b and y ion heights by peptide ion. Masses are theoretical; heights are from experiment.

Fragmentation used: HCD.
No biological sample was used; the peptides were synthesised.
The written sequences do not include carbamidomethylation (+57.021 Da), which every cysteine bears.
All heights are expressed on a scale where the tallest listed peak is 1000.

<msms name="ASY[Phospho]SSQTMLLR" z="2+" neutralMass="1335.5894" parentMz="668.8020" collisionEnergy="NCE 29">
<mzs>159.076 175.119 288.203 401.287 402.106 489.138 532.328 576.170 589.767 633.283 633.375 704.229 761.434 805.276 848.466 935.498 1162.485 1178.528 1265.560</mzs>
<intensities>180 280 300 340 250 160 310 20 30 210 580 40 390 20 670 1000 30 430 20</intensities>
<label>"b2" "y1" "y2" "y3" "b3" "b4" "y4" "b5" "y9(2+)" "y10(2+)" "y5" "b6" "y6" "b7" "y7" "y8" "b10" "y9" "y10"</label>
</msms>

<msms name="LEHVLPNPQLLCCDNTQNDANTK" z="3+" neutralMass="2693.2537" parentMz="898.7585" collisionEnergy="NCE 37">
<mzs>147.113 240.134 243.134 248.160 362.203 380.193 402.224 433.241 450.751 479.261 514.780 548.267 571.322 592.345 662.310 689.398 790.369 803.441 891.417 900.494 1005.460 1028.552 1120.487 1141.636 1254.720 1280.517 1440.548 1553.632 1666.716</mzs>
<intensities>120 20 20 220 210 870 70 290 180 840 100 180 50 1000 270 60 110 740 110 20 110 190 80 70 40 80 90 40 20</intensities>
<label>"y1" "b4(2+)" "b2" "y2" "y3" "b3" "b7(2+)" "y4" "b8(2+)" "b4" "b9(2+)" "y5" "b10(2+)" "b5" "y6" "b6" "y7" "b7" "y8" "b8" "y9" "b9" "y10" "b10" "b11" "y11" "y12" "y13" "y14"</label>
</msms>

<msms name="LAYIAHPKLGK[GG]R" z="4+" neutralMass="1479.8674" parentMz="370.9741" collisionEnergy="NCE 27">
<mzs>175.119 185.128 317.195 340.874 348.192 358.232 378.568 406.759 417.257 432.923 456.602 474.278 475.288 510.807 567.349 587.362 648.880 715.457 812.510 949.569</mzs>
<intensities>30 140 40 40 40 40 30 380 20 60 20 110 300 550 970 150 280 80 1000 20</intensities>
<label>"y1" "b2" "y7(3+)" "y8(3+)" "b3" "y5(2+)" "y9(3+)" "y6(2+)" "y2" "y10(3+)" "y11(3+)" "y3" "y7(2+)" "y8(2+)" "y9(2+)" "y4" "y10(2+)" "y5" "y6" "y7"</label>
</msms>

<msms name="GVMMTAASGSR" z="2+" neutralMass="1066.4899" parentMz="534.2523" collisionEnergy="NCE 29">
<mzs>157.097 175.119 262.151 288.138 319.172 325.167 390.687 406.204 419.178 456.207 477.242 520.226 548.279 649.326 780.367 893.386 911.407</mzs>
<intensities>190 30 10 320 80 20 20 160 20 20 320 20 480 1000 550 50 310</intensities>
<label>"b2" "y1" "y2" "b3" "y3" "y7(2+)" "y8(2+)" "y4" "b4" "y9(2+)" "y5" "b5" "y6" "y7" "y8" "b10" "y9"</label>
</msms>

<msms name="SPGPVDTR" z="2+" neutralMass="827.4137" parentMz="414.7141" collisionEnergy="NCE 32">
<mzs>175.119 185.092 242.114 276.167 294.161 322.672 371.198 391.194 490.262 587.315 644.336 741.389</mzs>
<intensities>70 210 90 310 400 70 400 200 240 440 1000 30</intensities>
<label>"y1" "b2" "b3" "y2" "y5(2+)" "y6(2+)" "y7(2+)" "y3" "y4" "y5" "y6" "y7"</label>
</msms>

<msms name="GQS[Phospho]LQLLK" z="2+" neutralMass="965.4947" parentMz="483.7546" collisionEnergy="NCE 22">
<mzs>147.113 186.087 260.197 353.086 373.281 455.244 466.170 501.340 594.228 614.424 707.312 781.422 820.396</mzs>
<intensities>520 650 290 110 320 100 10 310 70 290 70 1000 100</intensities>
<label>"y1" "b2" "y2" "b3" "y3" "y7(2+)" "b4" "y4" "b5" "y5" "b6" "y6" "b7"</label>
</msms>

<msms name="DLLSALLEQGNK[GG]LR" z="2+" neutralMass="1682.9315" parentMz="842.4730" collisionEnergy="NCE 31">
<mzs>175.119 229.118 288.203 342.202 429.234 479.757 500.271 530.341 536.299 592.841 613.356 628.359 644.384 671.875 701.405 726.440 728.418 784.960 829.464 855.482 958.506 983.541 1040.562 1071.591 1184.675 1255.712 1342.744 1455.828</mzs>
<intensities>150 530 130 330 150 10 350 80 40 70 410 60 120 120 550 120 110 10 580 50 1000 10 20 860 440 200 290 30</intensities>
<label>"y1" "b2" "y2" "b3" "b4" "y7(2+)" "b5" "y3" "y8(2+)" "y9(2+)" "b6" "y10(2+)" "y4" "y11(2+)" "y5" "b7" "y12(2+)" "y13(2+)" "y6" "b8" "y7" "b9" "b10" "y8" "y9" "y10" "y11" "y12"</label>
</msms>

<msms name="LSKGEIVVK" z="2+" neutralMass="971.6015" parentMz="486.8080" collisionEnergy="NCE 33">
<mzs>147.113 201.123 246.181 258.145 345.250 386.750 430.266 458.334 515.282 587.376 628.366 644.398 727.435 772.493 859.525</mzs>
<intensities>770 150 400 40 100 390 690 100 140 70 170 1000 250 490 500</intensities>
<label>"y1" "b2" "y2" "b5(2+)" "y3" "y7(2+)" "y8(2+)" "y4" "b5" "y5" "b6" "y6" "b7" "y7" "y8"</label>
</msms>

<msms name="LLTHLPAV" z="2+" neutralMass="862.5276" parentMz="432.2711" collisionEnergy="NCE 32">
<mzs>118.086 189.123 227.175 286.176 289.687 338.213 399.260 465.282 536.319 578.366 637.367 675.419 746.456 750.451</mzs>
<intensities>920 200 190 490 70 50 190 1000 50 1000 200 70 280 80</intensities>
<label>"y1" "y2" "b2" "y3" "b5(2+)" "b6(2+)" "y4" "b4" "y5" "b5" "y6" "b6" "b7" "y7"</label>
</msms>